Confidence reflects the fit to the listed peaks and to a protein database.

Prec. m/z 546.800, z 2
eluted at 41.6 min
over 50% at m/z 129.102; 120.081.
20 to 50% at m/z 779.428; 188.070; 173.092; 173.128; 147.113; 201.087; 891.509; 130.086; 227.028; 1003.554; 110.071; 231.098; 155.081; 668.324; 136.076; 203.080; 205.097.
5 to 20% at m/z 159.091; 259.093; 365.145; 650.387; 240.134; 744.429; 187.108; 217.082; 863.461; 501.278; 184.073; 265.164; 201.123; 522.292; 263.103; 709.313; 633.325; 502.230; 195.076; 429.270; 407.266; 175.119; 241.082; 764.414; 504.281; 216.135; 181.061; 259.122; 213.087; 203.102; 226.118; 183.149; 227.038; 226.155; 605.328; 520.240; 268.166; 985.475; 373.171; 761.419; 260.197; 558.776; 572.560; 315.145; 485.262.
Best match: EAIEKDFLK [99%]
PTMs: none | Chemical formula: C50H81N11O16 | Theoretical neutral mass: 1091.5863 Da | Protein: Filamin A-interacting protein 1-like (FILIP1L, Q4L180) | Location: 596-604 | Precursor neutral mass: 1091.585 Da | Order taken from the database: E1-A2
Ions assigned: immonium F at 120.081, y1-H2O at 129.102, y1-NH3 at 130.086, y1 at 147.113, a2 at 173.092, b2 at 201.087, y2 at 260.197, int(EKD) at 373.171, y3 at 407.266, y4-H2O at 504.281, int(EKDF) at 520.240, y4 at 522.292, y5 at 650.387, b6-H2O at 668.324, y6-H2O at 761.419, y6 at 779.428

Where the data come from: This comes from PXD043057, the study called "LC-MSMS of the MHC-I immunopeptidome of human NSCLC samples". Organism(s): Homo sapiens. Recorded for this sample: material: lung tumor tissue; clinical group: non-small cell lung carcinoma; extract: MHC class I immunoprecipitation (W6/32), eluted peptides. No protease step here; the peptides were measured undigested. Measurements were performed with orbitrap as the instrument.